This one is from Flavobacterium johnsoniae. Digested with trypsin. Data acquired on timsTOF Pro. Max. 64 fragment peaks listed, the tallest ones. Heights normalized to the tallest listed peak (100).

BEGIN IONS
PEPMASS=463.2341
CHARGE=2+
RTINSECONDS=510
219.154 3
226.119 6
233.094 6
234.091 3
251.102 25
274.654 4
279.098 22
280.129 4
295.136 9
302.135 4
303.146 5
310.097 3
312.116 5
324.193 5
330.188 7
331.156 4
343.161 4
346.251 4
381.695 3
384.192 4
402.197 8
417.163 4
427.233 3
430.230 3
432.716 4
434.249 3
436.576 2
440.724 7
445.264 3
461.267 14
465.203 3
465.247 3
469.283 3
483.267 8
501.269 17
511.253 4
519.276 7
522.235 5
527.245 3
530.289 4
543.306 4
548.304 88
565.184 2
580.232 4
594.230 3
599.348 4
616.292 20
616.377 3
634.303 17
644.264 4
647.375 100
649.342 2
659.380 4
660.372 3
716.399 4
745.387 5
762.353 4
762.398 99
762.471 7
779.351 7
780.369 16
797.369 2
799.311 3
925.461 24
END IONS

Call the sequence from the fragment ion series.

Precursor: m/z 463.2341; charge: 2+; neutral mass: 924.454 Da.

y ions read from the C-terminal end; the starting point is water plus a proton (19.018):
y(n) 346.251: +327.233 = a stretch that the mass alone does not identify
y(n) 461.267: +115.016 = D
y(n) 548.304: +87.037 = S
y(n) 647.375: +99.071 = V
y(n) 762.398: +115.023 = D
Delta (MH+ - last y): 163.06 = Y

We read the b series from the N-terminus, starting from a proton (1.007):
b2 279.098: +278.091 = a gap (could be D + Y, or F + M, or M + M(+15.99), in either order)
b4 465.203: +186.105 = a gap (could be S + V, in either order)
b5 580.232: +115.029 = D
b7 779.351: +199.119 = a gap (could be A + K, in either order)
Last b ion to MH+ minus water: 128.10 = K

Putting the steps together: YDVSD<gap 199.119>K. This is not a full sequence.

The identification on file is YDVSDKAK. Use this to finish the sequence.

- KA: calculated 199.132, observed 199.119
Calculated mass 924.455 Da; observed 924.454 Da.

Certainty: near certain
Annotated peaks:
346.25	y3
461.27	y4
548.30	y5
274.65	y5 2+
647.38	y6
324.19	y6 2+
762.40	y7
279.10	b2
465.20	b4
580.23	b5
779.35	b7
530.29	y5-H2O
745.39	y7-NH3
251.10	a2
925.46	p
302.14	int DVS
402.20	int SDKA
417.16	int DVSD
430.23	int VSDK